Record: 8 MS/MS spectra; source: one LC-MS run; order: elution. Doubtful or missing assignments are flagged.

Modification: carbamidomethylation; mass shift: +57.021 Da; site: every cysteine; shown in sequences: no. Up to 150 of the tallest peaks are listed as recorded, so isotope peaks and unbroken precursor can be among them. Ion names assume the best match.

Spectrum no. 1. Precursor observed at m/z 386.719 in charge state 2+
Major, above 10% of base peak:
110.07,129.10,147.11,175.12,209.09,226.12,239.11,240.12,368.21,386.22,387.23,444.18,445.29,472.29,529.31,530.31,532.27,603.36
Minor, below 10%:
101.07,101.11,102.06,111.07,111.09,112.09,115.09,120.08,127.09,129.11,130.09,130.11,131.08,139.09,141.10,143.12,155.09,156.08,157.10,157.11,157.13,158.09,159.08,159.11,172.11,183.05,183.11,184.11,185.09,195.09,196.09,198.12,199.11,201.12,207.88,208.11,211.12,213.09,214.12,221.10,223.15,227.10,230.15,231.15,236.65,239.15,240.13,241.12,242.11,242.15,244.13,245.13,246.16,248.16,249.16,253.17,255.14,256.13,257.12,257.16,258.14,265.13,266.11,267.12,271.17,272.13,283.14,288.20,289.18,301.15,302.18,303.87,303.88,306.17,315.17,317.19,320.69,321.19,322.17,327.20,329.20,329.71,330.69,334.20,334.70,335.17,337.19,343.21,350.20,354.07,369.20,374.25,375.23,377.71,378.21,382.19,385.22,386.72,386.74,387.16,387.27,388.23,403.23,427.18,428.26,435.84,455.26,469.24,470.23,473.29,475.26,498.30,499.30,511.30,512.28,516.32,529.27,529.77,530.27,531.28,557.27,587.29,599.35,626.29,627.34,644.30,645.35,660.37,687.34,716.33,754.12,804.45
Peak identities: [(175.12, "y1"), (288.20, "y2"), (375.23, "y3"), (472.29, "y4"), (236.65, "y4^2"), (529.31, "y5"), (329.20, "y6^2"), (244.13, "b2"), (301.15, "b3"), (157.11, "y1-18"), (158.09, "y1-17"), (271.17, "y2-17"), (455.26, "y4-17"), (511.30, "y5-18"), (512.28, "y5-17"), (320.69, "y6-17^2"), (226.12, "b2-18"), (227.10, "b2-17"), (283.14, "b3-18"), (377.71, "parent-18^2"), (378.21, "parent-17^2"), (386.72, "parent^2"), (242.11, "internal GPS"), (101.11, "immonium K"), (112.09, "immonium R-17"), (321.19, "y6-17^2 iso1"), (329.71, "y6^2 iso1"), (473.29, "y4 iso1"), (530.31, "y5 iso1")]
Sequence: DKGPSLR (80%)

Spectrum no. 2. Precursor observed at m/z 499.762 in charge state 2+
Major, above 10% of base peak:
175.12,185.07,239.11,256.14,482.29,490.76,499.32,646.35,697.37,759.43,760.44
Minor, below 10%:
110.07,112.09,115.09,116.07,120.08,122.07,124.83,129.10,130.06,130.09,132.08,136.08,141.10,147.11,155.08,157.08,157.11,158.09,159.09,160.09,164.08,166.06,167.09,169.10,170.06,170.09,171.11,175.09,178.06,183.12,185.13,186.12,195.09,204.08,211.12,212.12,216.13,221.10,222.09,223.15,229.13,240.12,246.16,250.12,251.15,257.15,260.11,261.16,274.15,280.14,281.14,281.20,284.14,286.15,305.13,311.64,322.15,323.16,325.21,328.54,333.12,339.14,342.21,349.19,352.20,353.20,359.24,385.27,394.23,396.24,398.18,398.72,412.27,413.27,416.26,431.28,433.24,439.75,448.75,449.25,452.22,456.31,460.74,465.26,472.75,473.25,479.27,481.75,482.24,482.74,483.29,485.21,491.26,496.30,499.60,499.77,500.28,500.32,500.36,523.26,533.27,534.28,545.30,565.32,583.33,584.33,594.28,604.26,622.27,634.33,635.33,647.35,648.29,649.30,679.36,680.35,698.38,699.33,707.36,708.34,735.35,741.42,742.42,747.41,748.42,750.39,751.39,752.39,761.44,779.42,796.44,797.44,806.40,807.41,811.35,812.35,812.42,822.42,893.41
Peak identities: nothing assigned
Sequence: no peptide assigned
Some peaks fit a peptide that may have been co-isolated: THLTELQR/2 at m/z 499.27, with y1 175.12, b2 239.11, b3 352.20, y3 416.26, y4 545.30, y5 646.35, y6 759.43

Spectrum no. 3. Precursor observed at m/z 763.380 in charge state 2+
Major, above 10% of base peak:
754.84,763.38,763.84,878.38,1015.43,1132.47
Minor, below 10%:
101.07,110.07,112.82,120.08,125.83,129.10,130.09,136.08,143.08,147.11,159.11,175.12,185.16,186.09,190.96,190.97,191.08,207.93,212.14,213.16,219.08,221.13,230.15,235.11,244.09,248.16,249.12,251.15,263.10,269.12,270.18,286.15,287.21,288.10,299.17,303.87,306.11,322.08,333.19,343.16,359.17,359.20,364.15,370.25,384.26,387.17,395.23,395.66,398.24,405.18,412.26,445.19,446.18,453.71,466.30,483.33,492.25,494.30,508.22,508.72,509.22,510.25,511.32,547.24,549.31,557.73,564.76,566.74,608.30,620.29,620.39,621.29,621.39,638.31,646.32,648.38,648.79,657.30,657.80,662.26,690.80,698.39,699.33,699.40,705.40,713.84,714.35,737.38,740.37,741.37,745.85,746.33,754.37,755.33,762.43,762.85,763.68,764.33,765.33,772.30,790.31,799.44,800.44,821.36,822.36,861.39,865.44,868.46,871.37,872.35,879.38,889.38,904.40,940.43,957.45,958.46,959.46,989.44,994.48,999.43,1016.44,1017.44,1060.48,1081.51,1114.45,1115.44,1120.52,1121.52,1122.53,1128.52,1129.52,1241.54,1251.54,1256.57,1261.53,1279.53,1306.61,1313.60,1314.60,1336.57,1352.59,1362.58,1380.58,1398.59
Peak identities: nothing assigned
Sequence: unassigned
Some peaks fit a peptide that may have been co-isolated: ERCSEQVQDFTK/2 at m/z 763.85, with y1 147.11, y2 248.16, b2 286.15, y3 395.23, b3 446.18, y4 510.25, y5 638.31, b5 662.26, y6 737.38, b6 790.31, y7 865.44, b7 889.38, y8 994.48, b8 1017.44, y9 1081.51, b9 1132.47, y10 1241.54, b10 1279.53, b11 1380.58

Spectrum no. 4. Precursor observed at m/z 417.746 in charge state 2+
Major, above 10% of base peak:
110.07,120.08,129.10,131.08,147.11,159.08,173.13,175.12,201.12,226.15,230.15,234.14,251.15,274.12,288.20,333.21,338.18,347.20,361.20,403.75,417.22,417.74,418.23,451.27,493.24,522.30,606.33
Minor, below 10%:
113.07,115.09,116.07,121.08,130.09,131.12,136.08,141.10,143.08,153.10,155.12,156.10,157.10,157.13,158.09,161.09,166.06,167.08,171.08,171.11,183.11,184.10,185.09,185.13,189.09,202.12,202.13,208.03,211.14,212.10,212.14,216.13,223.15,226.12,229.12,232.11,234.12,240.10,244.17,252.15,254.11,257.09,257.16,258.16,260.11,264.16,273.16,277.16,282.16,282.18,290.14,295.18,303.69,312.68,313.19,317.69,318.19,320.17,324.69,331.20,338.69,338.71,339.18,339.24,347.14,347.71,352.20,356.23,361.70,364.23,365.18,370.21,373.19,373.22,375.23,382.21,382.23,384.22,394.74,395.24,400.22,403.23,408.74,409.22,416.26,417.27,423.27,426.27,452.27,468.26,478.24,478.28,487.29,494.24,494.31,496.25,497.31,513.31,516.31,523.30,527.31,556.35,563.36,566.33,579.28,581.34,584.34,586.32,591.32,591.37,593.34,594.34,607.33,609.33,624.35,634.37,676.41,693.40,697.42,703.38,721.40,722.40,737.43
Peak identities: [(147.11, "y1"), (234.14, "y2"), (365.18, "y3"), (478.28, "y4"), (634.37, "y5"), (317.69, "y5^2"), (721.40, "y6"), (361.20, "y6^2"), (201.12, "b2"), (129.10, "y1-18"), (130.09, "y1-17"), (216.13, "y2-18"), (703.38, "y6-18"), (352.20, "y6-18^2"), (183.11, "b2-18"), (173.13, "a2"), (408.74, "parent-18^2"), (417.74, "parent^2"), (202.13, "b2 iso1"), (318.19, "y5^2 iso1"), (361.70, "y6^2 iso1"), (722.40, "y6 iso1")]
Sequence: LSRLMSK (85%)
Molecular formula: C35H67N11O10S
Monoisotopic mass: 833.4793 Da
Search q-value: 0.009
Protein's organism: Homo sapiens
Order not shown by the fragments: none

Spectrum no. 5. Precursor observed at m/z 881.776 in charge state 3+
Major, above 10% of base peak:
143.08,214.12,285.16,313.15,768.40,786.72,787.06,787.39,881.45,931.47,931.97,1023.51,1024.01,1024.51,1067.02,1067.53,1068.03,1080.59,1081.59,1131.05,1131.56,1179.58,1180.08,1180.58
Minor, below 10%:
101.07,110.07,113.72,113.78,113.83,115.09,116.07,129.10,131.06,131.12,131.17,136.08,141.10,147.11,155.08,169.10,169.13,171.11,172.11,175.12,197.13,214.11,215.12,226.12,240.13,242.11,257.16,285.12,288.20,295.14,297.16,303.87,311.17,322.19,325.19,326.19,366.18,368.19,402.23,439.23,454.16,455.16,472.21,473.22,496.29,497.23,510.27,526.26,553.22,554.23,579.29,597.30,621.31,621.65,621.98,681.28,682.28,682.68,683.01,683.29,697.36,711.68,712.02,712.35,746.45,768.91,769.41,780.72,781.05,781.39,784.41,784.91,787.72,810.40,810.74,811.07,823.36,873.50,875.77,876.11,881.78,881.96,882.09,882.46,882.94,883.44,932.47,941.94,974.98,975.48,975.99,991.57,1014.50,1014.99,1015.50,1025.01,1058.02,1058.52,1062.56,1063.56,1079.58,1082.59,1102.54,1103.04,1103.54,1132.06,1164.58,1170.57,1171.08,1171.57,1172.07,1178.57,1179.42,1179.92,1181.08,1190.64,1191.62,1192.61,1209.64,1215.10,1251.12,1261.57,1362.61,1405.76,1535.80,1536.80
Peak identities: nothing assigned
Sequence: none found

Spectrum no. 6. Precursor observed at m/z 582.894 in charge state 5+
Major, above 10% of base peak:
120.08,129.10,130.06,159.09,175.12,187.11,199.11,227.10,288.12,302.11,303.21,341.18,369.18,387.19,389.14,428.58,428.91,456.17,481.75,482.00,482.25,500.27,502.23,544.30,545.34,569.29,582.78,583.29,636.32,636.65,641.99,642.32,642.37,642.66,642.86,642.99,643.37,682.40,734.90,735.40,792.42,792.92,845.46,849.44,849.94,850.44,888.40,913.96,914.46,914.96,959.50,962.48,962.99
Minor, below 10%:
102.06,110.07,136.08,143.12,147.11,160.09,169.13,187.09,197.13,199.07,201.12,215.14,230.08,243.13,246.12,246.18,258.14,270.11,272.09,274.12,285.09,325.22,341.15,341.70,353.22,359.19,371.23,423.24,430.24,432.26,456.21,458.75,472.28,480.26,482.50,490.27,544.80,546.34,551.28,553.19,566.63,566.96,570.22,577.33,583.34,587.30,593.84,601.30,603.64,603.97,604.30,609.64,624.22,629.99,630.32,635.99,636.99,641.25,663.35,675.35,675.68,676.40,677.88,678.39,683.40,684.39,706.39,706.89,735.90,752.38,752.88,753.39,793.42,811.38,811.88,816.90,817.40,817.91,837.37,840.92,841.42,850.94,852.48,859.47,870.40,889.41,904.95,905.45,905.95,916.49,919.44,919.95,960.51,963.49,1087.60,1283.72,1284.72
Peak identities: [(175.12, "y1"), (303.21, "y2"), (432.26, "y3"), (545.34, "y4"), (682.40, "y5"), (341.70, "y5^2"), (845.46, "y6"), (423.24, "y6^2"), (959.50, "y7"), (480.26, "y7^2"), (1087.60, "y8"), (544.30, "y8^2"), (593.84, "y9^2"), (1283.72, "y10"), (428.58, "y10^3"), (677.88, "y11^2"), (706.39, "y12^2"), (734.90, "y13^2"), (490.27, "y13^3"), (792.42, "y14^2"), (849.44, "y15^2"), (566.63, "y15^3"), (913.96, "y16^2"), (609.64, "y16^3"), (962.48, "y17^2"), (641.99, "y17^3"), (288.12, "b3"), (387.19, "b4"), (500.27, "b5"), (587.30, "b6"), (888.40, "b8"), (840.92, "y15-17^2"), (904.95, "y16-18^2"), (905.45, "y16-17^2"), (199.07, "b2-18"), (270.11, "b3-18"), (369.18, "b4-18"), (569.29, "b6-18"), (870.40, "b8-18"), (102.06, "a1"), (359.19, "a4"), (472.28, "a5"), (169.13, "internal VP-28"), (197.13, "internal VP"), (199.11, "internal PE-28"), (201.12, "internal LS"), (215.14, "internal IE-28"), (227.10, "internal PE"), (230.08, "internal ND"), (243.13, "internal IE"), (246.12, "internal SW-28"), (258.14, "internal EK"), (274.12, "internal SW"), (302.11, "internal WD"), (325.22, "internal PVK"), (341.15, "internal PEN"), (353.22, "internal IEK-18"), (371.23, "internal IEK"), (389.14, "internal SWD"), (456.17, "internal PEND"), (502.23, "internal LSWD"), (570.22, "internal PENDGG"), (110.07, "immonium H"), (136.08, "immonium Y"), (159.09, "immonium W"), (160.09, "immonium W iso1"), (428.91, "y10^3 iso1"), (544.80, "y8^2 iso1"), (546.34, "y4 iso1"), (566.96, "y15^3 iso1"), (678.39, "y11^2 iso1"), (683.40, "y5 iso1"), (706.89, "y12^2 iso1"), (735.40, "y13^2 iso1"), (735.90, "y13^2 iso2"), (792.92, "y14^2 iso1"), (793.42, "y14^2 iso2"), (841.42, "y15-17^2 iso1"), (849.94, "y15^2 iso1"), (850.44, "y15^2 iso2"), (850.94, "y15^2 iso3"), (889.41, "b8 iso1"), (905.95, "y16-17^2 iso1"), (914.46, "y16^2 iso1"), (914.96, "y16^2 iso2"), (960.51, "y7 iso1"), (962.99, "y17^2 iso1"), (963.49, "y17^2 iso2"), (1284.72, "y10 iso1")]
Sequence: ESAVLSWDVPENDGGAPVKNYHIEKR (99%)
Molecular formula: C128H196N36O42
Monoisotopic mass: 2909.4308 Da
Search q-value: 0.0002
Protein's organism: Homo sapiens
Order not shown by the fragments: E1-A3, W7-D8

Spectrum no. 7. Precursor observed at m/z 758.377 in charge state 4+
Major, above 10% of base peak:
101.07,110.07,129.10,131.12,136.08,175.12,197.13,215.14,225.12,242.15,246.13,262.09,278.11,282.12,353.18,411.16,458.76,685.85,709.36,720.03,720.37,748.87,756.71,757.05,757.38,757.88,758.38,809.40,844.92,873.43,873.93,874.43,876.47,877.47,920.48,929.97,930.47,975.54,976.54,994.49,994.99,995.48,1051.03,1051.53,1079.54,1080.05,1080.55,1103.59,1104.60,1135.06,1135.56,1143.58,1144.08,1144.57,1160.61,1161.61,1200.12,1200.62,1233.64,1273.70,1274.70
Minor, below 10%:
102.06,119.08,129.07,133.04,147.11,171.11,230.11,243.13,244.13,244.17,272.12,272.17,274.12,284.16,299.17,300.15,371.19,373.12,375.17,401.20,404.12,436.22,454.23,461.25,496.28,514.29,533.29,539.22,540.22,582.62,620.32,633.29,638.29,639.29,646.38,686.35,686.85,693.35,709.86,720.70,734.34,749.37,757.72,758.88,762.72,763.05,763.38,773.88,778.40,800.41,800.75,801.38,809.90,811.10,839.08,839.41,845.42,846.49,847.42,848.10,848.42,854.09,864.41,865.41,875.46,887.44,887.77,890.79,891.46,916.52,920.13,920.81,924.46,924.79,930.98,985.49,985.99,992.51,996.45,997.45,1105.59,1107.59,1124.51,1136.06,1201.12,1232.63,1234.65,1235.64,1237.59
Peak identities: [(175.12, "y1"), (916.52, "y7"), (458.76, "y7^2"), (709.36, "y11^2"), (773.88, "y12^2"), (809.40, "y13^2"), (844.92, "y14^2"), (582.62, "y15^3"), (929.97, "y16^2"), (620.32, "y16^3"), (994.49, "y17^2"), (1051.03, "y18^2"), (1079.54, "y19^2"), (720.03, "y19^3"), (1143.58, "y20^2"), (762.72, "y20^3"), (1200.12, "y21^2"), (800.41, "y21^3"), (887.44, "y23^3"), (243.13, "b2"), (371.19, "b3"), (985.49, "y17-18^2"), (1135.06, "y20-17^2"), (225.12, "b2-18"), (353.18, "b3-18"), (454.23, "b4-18"), (102.06, "a1"), (215.14, "a2"), (758.38, "parent^4"), (129.07, "internal GA"), (171.11, "internal GL"), (230.11, "internal QT"), (242.15, "internal LQ"), (246.13, "internal CL-28"), (262.09, "internal TC"), (272.12, "internal AAE"), (274.12, "internal CL"), (299.17, "internal LQG"), (300.15, "internal GLE"), (375.17, "internal TCL"), (101.07, "immonium Q"), (110.07, "immonium H"), (133.04, "immonium C(cam)"), (136.08, "immonium Y"), (709.86, "y11^2 iso1"), (720.37, "y19^3 iso1"), (720.70, "y19^3 iso2"), (763.05, "y20^3 iso1"), (763.38, "y20^3 iso2"), (800.75, "y21^3 iso1"), (809.90, "y13^2 iso1"), (845.42, "y14^2 iso1"), (930.47, "y16^2 iso1"), (930.98, "y16^2 iso2"), (985.99, "y17-18^2 iso1"), (994.99, "y17^2 iso1"), (1051.53, "y18^2 iso1"), (1080.05, "y19^2 iso1"), (1080.55, "y19^2 iso2"), (1135.56, "y20-17^2 iso1"), (1136.06, "y20-17^2 iso2"), (1144.08, "y20^2 iso1"), (1144.57, "y20^2 iso2"), (1200.62, "y21^2 iso1"), (1201.12, "y21^2 iso2")]
Sequence: ELQTCLQGLELGAAEKEEDYHTALRR (99%)
Molecular formula: C128H208N38O45S
Monoisotopic mass: 3029.4876 Da
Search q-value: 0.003
Protein's organism: Homo sapiens
Order not shown by the fragments: E1-L2, T4-C5, K16-D19, Y20-R25
Further peaks fit a co-eluting peptide: SGHEQVVEMLLDR/2 at m/z 756.88, with b3 282.12, b4 411.16, b5 539.22, b6 638.29, y7 875.46

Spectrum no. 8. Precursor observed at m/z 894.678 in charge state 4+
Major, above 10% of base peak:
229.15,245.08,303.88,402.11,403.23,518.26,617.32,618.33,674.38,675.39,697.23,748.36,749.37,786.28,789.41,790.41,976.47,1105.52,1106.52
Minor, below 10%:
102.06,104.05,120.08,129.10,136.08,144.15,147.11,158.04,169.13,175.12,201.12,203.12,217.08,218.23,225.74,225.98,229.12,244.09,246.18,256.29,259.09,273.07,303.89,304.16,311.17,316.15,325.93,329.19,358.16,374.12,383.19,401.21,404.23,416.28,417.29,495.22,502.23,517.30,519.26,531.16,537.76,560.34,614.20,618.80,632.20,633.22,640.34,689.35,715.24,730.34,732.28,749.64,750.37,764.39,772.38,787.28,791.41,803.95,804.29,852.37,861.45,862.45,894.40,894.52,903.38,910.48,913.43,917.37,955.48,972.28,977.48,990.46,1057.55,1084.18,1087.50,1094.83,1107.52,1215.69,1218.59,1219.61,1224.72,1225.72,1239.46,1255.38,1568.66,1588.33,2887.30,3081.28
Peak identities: nothing assigned
Sequence: none found

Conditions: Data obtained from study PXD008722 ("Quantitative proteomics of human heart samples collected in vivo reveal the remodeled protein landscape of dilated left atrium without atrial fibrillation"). The sample material stems from Homo sapiens. Conditions of this sample: material: right atrium biopsy; clinical group: mitral valve regurgitation; fraction: 11. Proteolysis: trypsin. Fragmentation: HCD; instrument: Q Exactive.